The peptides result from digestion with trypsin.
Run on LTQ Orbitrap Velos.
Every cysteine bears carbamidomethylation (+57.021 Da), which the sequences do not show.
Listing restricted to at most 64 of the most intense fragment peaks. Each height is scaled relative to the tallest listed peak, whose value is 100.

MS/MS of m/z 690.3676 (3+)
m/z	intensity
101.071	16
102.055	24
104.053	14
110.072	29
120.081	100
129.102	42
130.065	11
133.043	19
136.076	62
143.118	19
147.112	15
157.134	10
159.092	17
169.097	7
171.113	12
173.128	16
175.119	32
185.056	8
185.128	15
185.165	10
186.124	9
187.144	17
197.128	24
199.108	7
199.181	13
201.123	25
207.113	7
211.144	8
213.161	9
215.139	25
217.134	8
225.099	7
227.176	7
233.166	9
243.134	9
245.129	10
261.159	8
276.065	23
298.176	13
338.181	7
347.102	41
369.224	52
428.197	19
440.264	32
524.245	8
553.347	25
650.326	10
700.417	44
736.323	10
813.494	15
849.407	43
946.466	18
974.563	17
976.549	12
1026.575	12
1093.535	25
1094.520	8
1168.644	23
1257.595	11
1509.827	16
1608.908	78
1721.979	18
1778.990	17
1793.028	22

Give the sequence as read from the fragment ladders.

The precursor at m/z 690.3676, charge 3+, has a neutral mass of 2068.081 Da.

Here is the y series, read from the C-terminus and starting from water plus a proton (19.018):
y1 175.119: +156.101 = R
y3 369.224: +194.105 = a mass that would fit P + P
y4 440.264: +71.040 = A
y5 553.347: +113.083 = L/I
y6 700.417: +147.070 = F
y7 813.494: +113.077 = L/I
y8 976.549: +163.055 = Y
Remaining mass between the last y ion and MH+: 1092.54 = an unread stretch

b-ion series, N-terminus onward, starting at 1.007 (a proton):
b2 225.099: +224.092 = perhaps H + S (order unknown)
b3 338.181: +113.082 = L/I
b? 524.245: +186.064 = perhaps W, or A + D, or E + G (order unknown)
b? 736.323: +212.078 = perhaps D + P (order unknown)
b? 849.407: +113.084 = L/I
b? 946.466: +97.059 = P
b? 1093.535: +147.069 = F

These steps get as far as <gap 224.092>L<gap 186.064><gap 212.078>LPFYLFLA<gap 194.105>R, leaving the gaps open. L is written for L/I.

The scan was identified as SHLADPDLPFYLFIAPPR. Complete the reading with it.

SH accounts for the 224.092 gap (calc. 224.091).
AD accounts for the 186.064 gap (calc. 186.064).
PD accounts for the 212.078 gap (calc. 212.080).
PP accounts for the 194.105 gap (calc. 194.106).
Its calculated mass is 2068.078 Da, and the precursor gives 2068.081.

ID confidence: very strong, 99%
Identified fragments:
y1+	175.119
y3+	369.224
y4+	440.264
y5+	553.347
y6+	700.417
y7+	813.494
y8+	976.549
b2+	225.099
b3+	338.181
b5+	524.245
b7+	736.323
b8+	849.407
b9+	946.466
b10+	1093.535
int LA-CO	157.134
int AP	169.097
int LA	185.128
int LP	211.144
int PF-CO	217.134
int LF-CO	233.166
int PF	245.129
int LF	261.159
Imm-H	110.072
Imm-F	120.081
Imm-Y	136.076